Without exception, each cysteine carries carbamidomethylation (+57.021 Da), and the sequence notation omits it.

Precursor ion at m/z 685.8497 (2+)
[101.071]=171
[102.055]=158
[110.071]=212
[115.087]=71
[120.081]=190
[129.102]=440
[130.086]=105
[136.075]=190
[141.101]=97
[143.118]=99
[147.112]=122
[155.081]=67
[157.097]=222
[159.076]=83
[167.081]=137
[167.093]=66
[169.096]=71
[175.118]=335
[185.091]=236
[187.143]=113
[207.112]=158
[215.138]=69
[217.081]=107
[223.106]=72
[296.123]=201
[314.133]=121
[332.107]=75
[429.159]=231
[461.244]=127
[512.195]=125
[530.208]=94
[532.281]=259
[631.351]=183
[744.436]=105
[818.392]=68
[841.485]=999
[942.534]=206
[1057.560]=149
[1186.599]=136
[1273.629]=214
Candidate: PSEDTPLVAGSAAR (0.99)
Modifications: none
Calculated monoisotopic mass: 1369.6838 Da
Precursor error: +0.8 ppm
Matched intensity: 65%
Bond coverage: 10 of 13
Measured neutral mass: 1369.685 Da
Order taken from the database: G10-A13
Assigned peaks:
[101.071]=171 = ?
[102.055]=158 = imm(E)
[110.071]=212 = ?
[115.087]=71 = ?
[120.081]=190 = ?
[129.102]=440 = ?
[130.086]=105 = ?
[136.075]=190 = ?
[141.101]=97 = ?
[143.118]=99 = ?
[147.112]=122 = ?
[155.081]=67 = ?
[157.097]=222 = a2
[159.076]=83 = internal-SA
[167.081]=137 = b2-H2O
[167.093]=66 = ?
[169.096]=71 = ?
[175.118]=335 = y1
[185.091]=236 = b2
[187.143]=113 = ?
[207.112]=158 = ?
[215.138]=69 = ?
[217.081]=107 = internal-SE
[223.106]=72 = ?
[296.123]=201 = b3-H2O
[314.133]=121 = b3
[332.107]=75 = internal-SED
[429.159]=231 = b4
[461.244]=127 = y5
[512.195]=125 = b5-H2O
[530.208]=94 = b5
[532.281]=259 = y6
[631.351]=183 = y7
[744.436]=105 = y8
[818.392]=68 = ?
[841.485]=999 = y9
[942.534]=206 = y10
[1057.560]=149 = y11
[1186.599]=136 = y12
[1273.629]=214 = y13

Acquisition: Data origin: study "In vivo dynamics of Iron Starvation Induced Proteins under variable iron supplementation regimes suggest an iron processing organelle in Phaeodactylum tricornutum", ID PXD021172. Biological source: Phaeodactylum tricornutum. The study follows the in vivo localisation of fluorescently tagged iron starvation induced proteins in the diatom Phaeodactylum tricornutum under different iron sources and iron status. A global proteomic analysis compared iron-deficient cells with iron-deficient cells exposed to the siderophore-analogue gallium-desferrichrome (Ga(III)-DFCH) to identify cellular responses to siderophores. Recorded for this sample: material: cells. Digest: trypsin. Tandem mass spectra were obtained on Q Exactive Plus.